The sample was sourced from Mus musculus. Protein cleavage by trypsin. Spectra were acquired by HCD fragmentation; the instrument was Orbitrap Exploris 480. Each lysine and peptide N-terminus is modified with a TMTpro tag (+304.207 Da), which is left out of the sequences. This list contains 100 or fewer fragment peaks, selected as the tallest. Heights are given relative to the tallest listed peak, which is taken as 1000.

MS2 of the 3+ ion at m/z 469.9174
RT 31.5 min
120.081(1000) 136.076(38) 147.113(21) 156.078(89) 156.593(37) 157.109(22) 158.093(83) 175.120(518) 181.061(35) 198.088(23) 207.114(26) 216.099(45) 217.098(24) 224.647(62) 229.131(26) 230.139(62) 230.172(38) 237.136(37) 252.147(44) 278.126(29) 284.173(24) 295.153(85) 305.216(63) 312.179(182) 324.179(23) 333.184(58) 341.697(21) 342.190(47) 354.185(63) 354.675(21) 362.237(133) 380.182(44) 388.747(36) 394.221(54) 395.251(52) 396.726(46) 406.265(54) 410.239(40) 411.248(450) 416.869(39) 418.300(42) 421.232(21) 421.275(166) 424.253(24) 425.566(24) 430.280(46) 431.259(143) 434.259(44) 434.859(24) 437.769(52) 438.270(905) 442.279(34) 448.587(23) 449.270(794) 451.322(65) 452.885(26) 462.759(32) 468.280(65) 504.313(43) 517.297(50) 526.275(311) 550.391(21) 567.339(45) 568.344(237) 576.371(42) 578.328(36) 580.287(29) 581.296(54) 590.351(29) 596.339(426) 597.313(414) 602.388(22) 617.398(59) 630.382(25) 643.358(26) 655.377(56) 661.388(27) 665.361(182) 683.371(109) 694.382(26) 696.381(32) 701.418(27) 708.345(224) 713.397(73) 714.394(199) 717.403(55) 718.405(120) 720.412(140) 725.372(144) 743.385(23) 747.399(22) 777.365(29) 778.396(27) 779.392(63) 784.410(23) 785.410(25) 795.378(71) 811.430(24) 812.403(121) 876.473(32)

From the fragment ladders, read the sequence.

The neutral mass is 1406.730 Da for the 3+ precursor at m/z 469.9174.

The y ladder begins at 19.018 (water plus a proton) and is read from the C-terminus:
y1 175.120: +156.102 = R
y2 312.179: +137.059 = H
y3 411.248: +99.069 = V
y4 526.275: +115.027 = D
y5 597.313: +71.038 = A
y6 725.372: +128.059 = Q
y7 812.403: +87.031 = S
Subtract the last y ion from the whole peptide (MH+): 595.33 = possibly Q + Y, after taking off the terminal +304.21 (order not shown)

For the b series, read from the N-terminus and start from a proton (1.007):
b1 362.237: +361.230 = G with the terminal +304.21
b2 449.270: +87.033 = S
b3 596.339: +147.069 = F
b4 683.371: +87.032 = S
b5 811.430: +128.059 = Q

The matched sequence, GSFSQADVHR, has a theoretical mass of 1406.723 Da.

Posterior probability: 99%
Ions assigned: y1 (175.120), y2 (312.179), y2^2 (156.593), y3 (411.248), y4 (526.275), y5 (597.313), y6 (725.372), y7 (812.403), b1 (362.237), b2 (449.270), b3 (596.339), b4 (683.371), b5 (811.430), y1-18 (157.109), y1-17 (158.093), y2-17 (295.153), y3-17 (394.221), y5-17 (580.287), y6-17 (708.345), y6-18^2 (354.185), y6-17^2 (354.675), y7-17 (795.378), b2-18 (431.259), b3-18 (578.328), b4-18 (665.361), a2 (421.275), a3 (568.344), a4 (655.377), int. SQ-18 (198.088), int. SQ (216.099), int. VH (237.136), imm(F) (120.081), tag ion (305.216)